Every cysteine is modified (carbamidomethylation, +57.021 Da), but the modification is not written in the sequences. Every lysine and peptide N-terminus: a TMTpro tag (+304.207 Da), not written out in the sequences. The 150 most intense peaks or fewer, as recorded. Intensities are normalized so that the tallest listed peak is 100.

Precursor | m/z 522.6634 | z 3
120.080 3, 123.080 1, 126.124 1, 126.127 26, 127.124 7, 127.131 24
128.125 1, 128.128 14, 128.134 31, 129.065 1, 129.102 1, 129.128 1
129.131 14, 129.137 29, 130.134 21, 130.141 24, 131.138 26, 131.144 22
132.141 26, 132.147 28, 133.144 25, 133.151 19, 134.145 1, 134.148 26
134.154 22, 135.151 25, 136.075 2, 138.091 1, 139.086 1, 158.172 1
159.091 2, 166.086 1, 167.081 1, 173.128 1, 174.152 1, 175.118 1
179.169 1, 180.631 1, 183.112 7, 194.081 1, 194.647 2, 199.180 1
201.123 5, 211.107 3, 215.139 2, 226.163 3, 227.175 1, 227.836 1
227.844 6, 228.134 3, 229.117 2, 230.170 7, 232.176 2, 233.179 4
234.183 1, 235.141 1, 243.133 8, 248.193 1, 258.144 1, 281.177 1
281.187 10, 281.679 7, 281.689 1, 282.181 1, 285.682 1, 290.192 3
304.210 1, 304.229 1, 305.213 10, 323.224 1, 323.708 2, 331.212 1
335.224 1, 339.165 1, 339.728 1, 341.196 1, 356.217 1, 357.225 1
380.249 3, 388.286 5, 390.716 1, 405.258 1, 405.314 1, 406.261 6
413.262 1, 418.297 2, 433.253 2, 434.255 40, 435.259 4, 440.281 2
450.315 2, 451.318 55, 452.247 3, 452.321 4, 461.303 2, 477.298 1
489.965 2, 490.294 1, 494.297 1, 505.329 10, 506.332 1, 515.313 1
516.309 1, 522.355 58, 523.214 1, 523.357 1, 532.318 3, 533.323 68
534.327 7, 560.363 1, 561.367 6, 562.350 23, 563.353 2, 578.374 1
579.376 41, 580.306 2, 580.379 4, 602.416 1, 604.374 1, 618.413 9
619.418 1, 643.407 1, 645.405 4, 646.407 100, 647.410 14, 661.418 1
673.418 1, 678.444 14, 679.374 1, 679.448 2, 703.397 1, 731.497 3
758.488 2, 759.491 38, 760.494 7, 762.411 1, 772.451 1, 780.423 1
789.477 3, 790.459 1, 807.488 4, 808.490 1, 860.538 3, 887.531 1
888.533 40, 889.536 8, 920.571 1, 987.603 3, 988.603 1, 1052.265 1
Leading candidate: EVLLEVQK (prob. 99%)
Mass error: -0.1 ppm
Share of listed intensity explained: 84%
Bond coverage: 7 of 7
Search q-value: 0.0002
Protein match: Protein kinase C and casein kinase substrate in neurons protein 2 (PACSIN2, Q9UNF0)
Location: 246-253
Residues whose order the peaks leave open: none
Marked peaks: [(646.407, "b3"), (533.323, "b2"), (451.318, "y1"), (579.376, "y2"), (434.255, "b1"), (888.533, "b5"), (759.491, "b4"), (128.134, "reporter ion"), (129.137, "reporter ion"), (132.147, "reporter ion"), (132.141, "reporter ion"), (131.138, "reporter ion"), (126.127, "reporter ion"), (134.148, "reporter ion"), (135.151, "reporter ion"), (133.144, "reporter ion"), (127.131, "reporter ion"), (130.141, "reporter ion"), (562.350, "y2-NH3"), (134.154, "reporter ion"), (131.144, "reporter ion"), (130.134, "reporter ion"), (133.151, "reporter ion"), (128.128, "reporter ion"), (129.131, "reporter ion"), (647.410, "b3 isotope"), (678.444, "y3"), (305.213, "intact tag"), (505.329, "a2"), (618.413, "a3"), (889.536, "b5 isotope"), (243.133, "LE internal"), (127.124, "reporter ion"), (534.327, "b2 isotope"), (281.679, "y2-NH3++"), (760.494, "b4 isotope"), (406.261, "a1"), (561.367, "y2-H2O"), (201.123, "EV-CO internal"), (580.379, "y2 isotope"), (807.488, "y4"), (435.259, "b1 isotope"), (452.321, "y1 isotope"), (731.497, "a4"), (211.107, "EV-H2O internal"), (860.538, "a5"), (228.134, "VQ internal"), (226.163, "y1++"), (789.477, "y4-H2O"), (987.603, "b6"), (290.192, "y2++"), (215.139, "LE-CO internal"), (563.353, "y2-NH3 isotope"), (679.448, "y3 isotope"), (229.117, "EV internal"), (282.181, "y2-NH3++ isotope"), (199.180, "LL-CO internal"), (227.175, "LL internal"), (506.332, "a2 isotope"), (134.145, "reporter ion"), (920.571, "y5"), (339.728, "y3++"), (331.212, "y3-NH3++"), (808.490, "y4 isotope"), (661.418, "y3-NH3"), (619.418, "a3 isotope"), (988.603, "b6 isotope"), (126.124, "reporter ion"), (356.217, "LLE internal"), (790.459, "y4-NH3"), (515.313, "b2-H2O"), (129.128, "reporter ion"), (128.125, "reporter ion")]

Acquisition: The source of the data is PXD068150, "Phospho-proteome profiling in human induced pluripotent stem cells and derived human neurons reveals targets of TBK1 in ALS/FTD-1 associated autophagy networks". Material from Homo sapiens was analysed. Recorded for this sample: method: TMTpro 18-plex, Orbitrap HCD MS2. The digestion used trypsin. Dissociation method: HCD.